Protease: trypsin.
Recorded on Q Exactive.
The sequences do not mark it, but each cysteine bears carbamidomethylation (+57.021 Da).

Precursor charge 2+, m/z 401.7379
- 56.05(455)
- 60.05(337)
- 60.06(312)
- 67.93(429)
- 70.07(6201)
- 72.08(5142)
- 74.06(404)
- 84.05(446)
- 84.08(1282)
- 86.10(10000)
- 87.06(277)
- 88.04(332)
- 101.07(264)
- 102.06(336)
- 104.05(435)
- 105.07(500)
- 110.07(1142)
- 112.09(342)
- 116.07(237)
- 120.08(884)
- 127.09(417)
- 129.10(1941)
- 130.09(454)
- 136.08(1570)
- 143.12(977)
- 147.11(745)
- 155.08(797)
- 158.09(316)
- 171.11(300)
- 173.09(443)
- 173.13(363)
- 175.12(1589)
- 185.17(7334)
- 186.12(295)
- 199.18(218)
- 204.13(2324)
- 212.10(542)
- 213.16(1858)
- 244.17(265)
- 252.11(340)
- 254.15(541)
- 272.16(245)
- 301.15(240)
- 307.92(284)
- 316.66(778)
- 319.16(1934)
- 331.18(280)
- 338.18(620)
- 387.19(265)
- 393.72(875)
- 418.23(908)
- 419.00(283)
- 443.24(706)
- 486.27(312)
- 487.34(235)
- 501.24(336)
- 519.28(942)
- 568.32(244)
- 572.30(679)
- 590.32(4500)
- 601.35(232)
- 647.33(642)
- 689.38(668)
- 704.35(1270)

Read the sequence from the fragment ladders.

The neutral mass is 801.461 Da for the 2+ precursor at m/z 401.7379.

y series, read from the C-terminus, beginning at water plus a proton (19.018):
y1 147.11: +128.09 = K
y2 204.13: +57.02 = G
y3 319.16: +115.03 = D
y4 418.23: +99.07 = V
y5 519.28: +101.05 = T
y6 590.32: +71.04 = A
y7 689.38: +99.06 = V
Final y -> MH+: 113.09 = L/I

LVATVDGK matches; calculated mass 801.460 Da. The ladders do not distinguish L from I.

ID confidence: very strong, 99%
Peak annotations: 72.08 = V immonium, 74.06 = T immonium, 84.08 = K-NH3 immonium, 86.10 = L/I immonium, 88.04 = D immonium, 129.10 = y1-H2O+, 130.09 = y1-NH3+, 143.12 = int. VA-CO, 147.11 = y1+, 155.08 = int. AT-H2O, 171.11 = int. VA, 173.09 = int. AT, 185.17 = a2+, 186.12 = y2-H2O+, 204.13 = y2+, 213.16 = b2+, 254.15 = int. VAT-H2O, 272.16 = int. VAT, 301.15 = y3-H2O+, 319.16 = y3+, 387.19 = int. ATVD, 418.23 = y4+, 519.28 = y5+, 572.30 = y6-H2O+, 590.32 = y6+, 689.38 = y7+